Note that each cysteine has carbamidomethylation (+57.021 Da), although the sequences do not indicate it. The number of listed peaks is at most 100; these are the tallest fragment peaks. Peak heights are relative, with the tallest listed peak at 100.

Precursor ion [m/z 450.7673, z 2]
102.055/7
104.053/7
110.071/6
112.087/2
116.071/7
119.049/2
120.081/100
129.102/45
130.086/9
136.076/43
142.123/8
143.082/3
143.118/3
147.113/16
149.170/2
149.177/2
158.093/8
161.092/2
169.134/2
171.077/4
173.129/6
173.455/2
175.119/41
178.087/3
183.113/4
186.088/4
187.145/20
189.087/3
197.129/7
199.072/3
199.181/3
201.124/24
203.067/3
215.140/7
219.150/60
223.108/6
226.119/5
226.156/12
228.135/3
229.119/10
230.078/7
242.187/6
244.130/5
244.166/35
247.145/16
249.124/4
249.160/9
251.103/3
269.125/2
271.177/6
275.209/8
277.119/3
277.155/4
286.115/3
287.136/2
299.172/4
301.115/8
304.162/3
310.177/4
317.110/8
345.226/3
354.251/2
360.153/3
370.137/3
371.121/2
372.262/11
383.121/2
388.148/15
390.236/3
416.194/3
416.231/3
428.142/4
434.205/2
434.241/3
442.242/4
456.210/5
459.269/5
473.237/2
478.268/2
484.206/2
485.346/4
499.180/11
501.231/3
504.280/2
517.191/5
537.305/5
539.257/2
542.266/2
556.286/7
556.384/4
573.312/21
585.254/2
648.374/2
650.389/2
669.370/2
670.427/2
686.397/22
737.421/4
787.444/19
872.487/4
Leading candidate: ITINNGLR [0.99]
Mods: none
Formula: C38H69N13O12
Monoisotopic mass: 899.5189 Da
Precursor mass error: +1.3 ppm
Bonds covered: 6 of 7
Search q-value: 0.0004
Precursor neutral mass: 899.520 Da
Order not shown by the fragments: G6-L7
Fragment annotation: 112.087 = imm. R-NH3, 158.093 = y1-NH3, 175.119 = y1, 187.145 = a2, 197.129 = b2-H2O, 215.140 = b2, 271.177 = y2-NH3, 286.115 = internal-NNG, 345.226 = y3, 442.242 = y4-NH3, 459.269 = y4, 556.286 = y5-NH3, 573.312 = y5, 669.370 = y6-NH3, 686.397 = y6, 787.444 = y7
Probably co-isolated: VFVESDNALKPK (3+, m/z 449.58): 147.113 = y1, 244.166 = y2, 247.145 = b2, 372.262 = y3, 485.346 = y4, 556.384 = y5, 670.427 = y6, 872.487 = y8

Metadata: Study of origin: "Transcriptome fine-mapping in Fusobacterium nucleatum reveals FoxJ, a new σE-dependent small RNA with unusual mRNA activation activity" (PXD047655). Material from Fusobacterium nucleatum subsp. nucleatum ATCC 23726 was analysed. Experimental condition: strain: ATCC 23726; material: cells; genome: NZ_CP028109.1. Enzymatic digestion was performed using trypsin. How were the spectra acquired? On Orbitrap Fusion, using HCD.